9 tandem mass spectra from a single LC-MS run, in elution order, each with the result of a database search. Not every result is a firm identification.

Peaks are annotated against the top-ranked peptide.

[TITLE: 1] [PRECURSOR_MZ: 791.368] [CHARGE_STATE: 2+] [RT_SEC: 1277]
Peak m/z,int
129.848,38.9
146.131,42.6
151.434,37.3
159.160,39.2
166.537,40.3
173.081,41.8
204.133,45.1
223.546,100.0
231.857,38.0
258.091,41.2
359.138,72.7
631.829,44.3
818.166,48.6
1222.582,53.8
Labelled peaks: 204.133 -> y2 +GK | 1222.582 -> y12 | 258.091 -> b2 +C(cam)P | 359.138 -> b3 +T
Peptide candidates:
1. C(cam)PTPSAQHGAC(cam)PLGK isolated at M+1, probability 55%
2. anything else, probability 45%

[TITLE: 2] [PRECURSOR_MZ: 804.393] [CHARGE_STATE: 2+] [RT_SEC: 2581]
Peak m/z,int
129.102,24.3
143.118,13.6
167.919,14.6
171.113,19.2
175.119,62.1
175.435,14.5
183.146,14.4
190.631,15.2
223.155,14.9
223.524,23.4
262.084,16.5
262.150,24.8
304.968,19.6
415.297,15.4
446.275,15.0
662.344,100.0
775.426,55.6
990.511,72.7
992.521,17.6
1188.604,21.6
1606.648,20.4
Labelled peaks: 175.119 -> y1 +R | 262.150 -> y2 +S | 446.275 -> y4 +AL | 662.344 -> y6 +SE | 775.426 -> y7 +I | 990.511 -> y9 +SQ | 171.113 -> b2 +VA | 143.118 -> a2 | 262.084 -> int(NM(ox))
Peptide candidates:
1. VAGGANM(ox)SQISEALSR isolated at M+1, probability 90%

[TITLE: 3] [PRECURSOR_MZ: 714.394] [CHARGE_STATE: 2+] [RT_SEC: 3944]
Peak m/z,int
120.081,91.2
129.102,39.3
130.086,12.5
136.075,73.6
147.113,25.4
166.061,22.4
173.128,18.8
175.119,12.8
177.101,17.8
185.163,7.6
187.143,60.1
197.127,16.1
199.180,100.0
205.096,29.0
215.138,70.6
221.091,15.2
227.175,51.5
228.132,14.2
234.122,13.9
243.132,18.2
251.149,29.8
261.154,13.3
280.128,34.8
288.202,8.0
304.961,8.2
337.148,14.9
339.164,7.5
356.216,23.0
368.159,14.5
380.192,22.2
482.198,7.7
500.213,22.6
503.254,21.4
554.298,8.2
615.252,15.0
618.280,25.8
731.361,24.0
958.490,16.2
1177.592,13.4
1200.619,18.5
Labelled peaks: 147.113 -> y1 +K | 261.154 -> y2 +N | 503.254 -> y4 +NQ | 618.280 -> y5 +D | 731.361 -> y6 +I | 958.490 -> y8 +NL | 1200.619 -> y10 +EI | 227.175 -> b2 +LI | 356.216 -> b3 +E | 129.102 -> y1-H2O | 130.086 -> y1-NH3 | 199.180 -> a2
Peptide candidates:
1. LIEINLIDNQNK isolated at M+1, probability 99%

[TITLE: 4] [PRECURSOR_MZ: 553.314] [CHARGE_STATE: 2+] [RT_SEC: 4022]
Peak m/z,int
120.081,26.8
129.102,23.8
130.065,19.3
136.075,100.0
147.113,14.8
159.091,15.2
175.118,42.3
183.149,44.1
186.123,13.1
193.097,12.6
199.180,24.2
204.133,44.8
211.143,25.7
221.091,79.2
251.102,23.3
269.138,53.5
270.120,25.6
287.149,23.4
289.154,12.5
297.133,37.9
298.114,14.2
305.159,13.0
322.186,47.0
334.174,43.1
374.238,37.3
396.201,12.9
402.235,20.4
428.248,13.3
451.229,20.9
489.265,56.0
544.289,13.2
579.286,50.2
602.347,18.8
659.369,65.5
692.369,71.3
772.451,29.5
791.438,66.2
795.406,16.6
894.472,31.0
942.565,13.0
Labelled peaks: 147.113 -> y1 +K | 204.133 -> y2 +G | 374.238 -> y4 +GI | 489.265 -> y5 +N(deam) | 602.347 -> y6 +L | 659.369 -> y7 +G | 772.451 -> y8 +I | 942.565 -> y10 +GL | 221.091 -> b2 +YG | 334.174 -> b3 +L | 129.102 -> y1-H2O | 186.123 -> y2-H2O | 193.097 -> a2 | 136.075 -> imm Y
Peptide candidates:
1. YGLIGLN(deam)GIGK, probability 99%

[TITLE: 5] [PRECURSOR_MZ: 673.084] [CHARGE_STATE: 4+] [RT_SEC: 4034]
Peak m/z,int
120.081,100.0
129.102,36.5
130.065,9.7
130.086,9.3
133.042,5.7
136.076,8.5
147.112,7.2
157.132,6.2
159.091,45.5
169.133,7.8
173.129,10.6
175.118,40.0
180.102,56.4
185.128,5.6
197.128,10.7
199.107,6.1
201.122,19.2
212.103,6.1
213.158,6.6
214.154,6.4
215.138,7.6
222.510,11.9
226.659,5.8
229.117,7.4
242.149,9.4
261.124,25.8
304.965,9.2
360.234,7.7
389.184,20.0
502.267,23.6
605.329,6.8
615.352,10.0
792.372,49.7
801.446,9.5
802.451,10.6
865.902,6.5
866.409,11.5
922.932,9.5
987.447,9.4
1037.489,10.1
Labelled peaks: 175.118 -> y1 +R | 360.234 -> y3 +GK | 792.372 -> y13++ | 865.902 -> y14++ +F | 922.932 -> y15++ +N | 987.447 -> y16++ +E | 261.124 -> b2 +LM(ox) | 389.184 -> b3 +Q | 502.267 -> b4 +L | 615.352 -> b5 +I | 197.128 -> b2-CH4SO | 201.122 -> int(VE-CO) | 213.158 -> int(IV) | 214.154 -> int(QL-CO) | 229.117 -> int(VE) | 242.149 -> int(QL) | 120.081 -> imm F | 136.076 -> imm Y | 866.409 -> y14++ iso1
Peptide candidates:
1. LM(ox)QLIVENFPSYRDEAEFEGKR isolated at M+2, probability 90%

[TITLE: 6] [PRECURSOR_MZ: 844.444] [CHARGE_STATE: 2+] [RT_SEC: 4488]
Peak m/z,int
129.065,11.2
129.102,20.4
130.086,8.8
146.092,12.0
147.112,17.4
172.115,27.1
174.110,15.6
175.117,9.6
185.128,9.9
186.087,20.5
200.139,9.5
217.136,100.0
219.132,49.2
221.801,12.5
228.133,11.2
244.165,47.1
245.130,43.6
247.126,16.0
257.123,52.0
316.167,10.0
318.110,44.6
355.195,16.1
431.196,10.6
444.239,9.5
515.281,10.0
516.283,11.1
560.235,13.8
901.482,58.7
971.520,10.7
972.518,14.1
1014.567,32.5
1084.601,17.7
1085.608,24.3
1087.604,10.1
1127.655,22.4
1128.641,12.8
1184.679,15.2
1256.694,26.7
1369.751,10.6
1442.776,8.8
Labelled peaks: 147.112 -> y1 +K | 901.482 -> y8 | 1014.567 -> y9 +L | 1127.655 -> y10 +L | 1256.694 -> y11 +E | 318.110 -> b3 +ADM | 431.196 -> b4 +I | 560.235 -> b5 +E | 129.102 -> y1-H2O | 130.086 -> y1-NH3
Peptide candidates:
1. ADMIELLGPRPFAEK isolated at M+1, probability 90%

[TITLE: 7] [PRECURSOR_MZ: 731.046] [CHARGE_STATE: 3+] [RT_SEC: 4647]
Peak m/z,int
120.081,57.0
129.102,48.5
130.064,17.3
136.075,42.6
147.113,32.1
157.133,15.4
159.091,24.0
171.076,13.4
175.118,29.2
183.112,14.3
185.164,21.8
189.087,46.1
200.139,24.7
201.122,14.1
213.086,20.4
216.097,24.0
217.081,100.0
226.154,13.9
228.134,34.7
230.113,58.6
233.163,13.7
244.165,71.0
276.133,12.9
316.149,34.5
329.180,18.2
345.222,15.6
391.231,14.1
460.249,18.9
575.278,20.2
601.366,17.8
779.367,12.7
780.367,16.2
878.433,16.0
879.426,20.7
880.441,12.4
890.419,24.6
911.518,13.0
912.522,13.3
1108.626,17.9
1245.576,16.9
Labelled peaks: 147.113 -> y1 +K | 244.165 -> y2 +P | 391.231 -> y3 +F | 601.366 -> y5 +PL | 217.081 -> b2 +SE | 316.149 -> b3 +V | 129.102 -> y1-H2O | 226.154 -> y2-H2O | 189.087 -> a2 | 120.081 -> imm F | 136.075 -> imm Y
Peptide candidates:
1. SEVLNIDSPDLDKYPLFPK isolated at M+1, probability 90%

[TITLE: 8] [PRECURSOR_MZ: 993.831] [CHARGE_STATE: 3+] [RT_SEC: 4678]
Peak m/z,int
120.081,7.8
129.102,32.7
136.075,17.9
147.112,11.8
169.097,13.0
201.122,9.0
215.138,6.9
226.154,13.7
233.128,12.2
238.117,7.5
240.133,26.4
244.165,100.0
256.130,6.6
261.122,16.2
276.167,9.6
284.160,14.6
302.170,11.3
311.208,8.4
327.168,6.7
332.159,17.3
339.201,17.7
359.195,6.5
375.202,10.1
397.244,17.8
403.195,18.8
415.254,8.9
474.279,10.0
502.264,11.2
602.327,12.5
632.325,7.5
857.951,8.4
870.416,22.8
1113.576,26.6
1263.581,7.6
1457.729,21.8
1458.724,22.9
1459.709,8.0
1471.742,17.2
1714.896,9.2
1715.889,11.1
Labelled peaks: 147.112 -> y1 +K | 244.165 -> y2 +P | 359.195 -> y3 +D | 632.325 -> y6 +SSV | 1113.576 -> y11 | 1714.896 -> y17 | 857.951 -> y17++ | 261.122 -> b2 +YP | 332.159 -> b3 +A | 403.195 -> b4 +A | 502.264 -> b5 +V | 1263.581 -> b12 | 129.102 -> y1-H2O | 226.154 -> y2-H2O | 233.128 -> a2 | 375.202 -> a4 | 169.097 -> int(PA) | 215.138 -> int(TL) | 238.117 -> int(PGT-H2O) | 240.133 -> int(PAA) | 256.130 -> int(PGT) | 276.167 -> int(FK) | 284.160 -> int(STL-H2O) | 302.170 -> int(STL) | 327.168 -> int(APGT) | 339.201 -> int(PAAV) | 602.327 -> int(PGTAFK) | 120.081 -> imm F | 136.075 -> imm Y | 1715.889 -> y17 iso1
Peptide candidates:
1. YPAAVSTLEEMAPGTAFKPVIGDSSVDPK isolated at M+2, probability 90%

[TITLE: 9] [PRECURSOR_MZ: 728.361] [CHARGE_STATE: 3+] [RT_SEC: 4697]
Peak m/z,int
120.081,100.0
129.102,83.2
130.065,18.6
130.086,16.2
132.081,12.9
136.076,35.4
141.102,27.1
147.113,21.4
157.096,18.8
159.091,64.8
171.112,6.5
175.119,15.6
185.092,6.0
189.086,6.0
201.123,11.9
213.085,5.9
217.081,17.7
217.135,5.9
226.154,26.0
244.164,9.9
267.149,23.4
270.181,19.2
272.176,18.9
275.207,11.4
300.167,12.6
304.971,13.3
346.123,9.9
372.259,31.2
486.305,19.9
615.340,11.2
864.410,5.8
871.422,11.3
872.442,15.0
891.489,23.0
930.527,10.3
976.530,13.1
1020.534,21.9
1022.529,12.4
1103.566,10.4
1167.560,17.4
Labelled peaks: 147.113 -> y1 +K | 275.207 -> y2 +K | 372.259 -> y3 +P | 486.305 -> y4 +N | 615.340 -> y5 +E | 891.489 -> y7 +YL | 1020.534 -> y8 +E | 1167.560 -> y9 +M(ox) | 157.096 -> b2 +GV | 270.181 -> b3 +I | 130.086 -> y1-NH3 | 1103.566 -> y9-CH4SO | 129.102 -> a2 | 189.086 -> int(SE-CO) | 217.081 -> int(SE) | 226.154 -> int(PK) | 272.176 -> int(IW-CO) | 300.167 -> int(IW) | 346.123 -> int(SEE) | 136.076 -> imm Y | 159.091 -> imm W
Peptide candidates:
1. GVIWSEETLM(ox)EYLENPKK isolated at M+1, probability 99%

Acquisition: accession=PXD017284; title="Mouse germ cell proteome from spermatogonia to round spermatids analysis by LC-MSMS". Organism(s): Mus musculus. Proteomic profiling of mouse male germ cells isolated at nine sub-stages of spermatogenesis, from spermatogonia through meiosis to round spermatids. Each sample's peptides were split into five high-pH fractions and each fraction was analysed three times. Digestion protease: trypsin. The peptide ions were fragmented by HCD; the mass spectrometer was Q Exactive HF.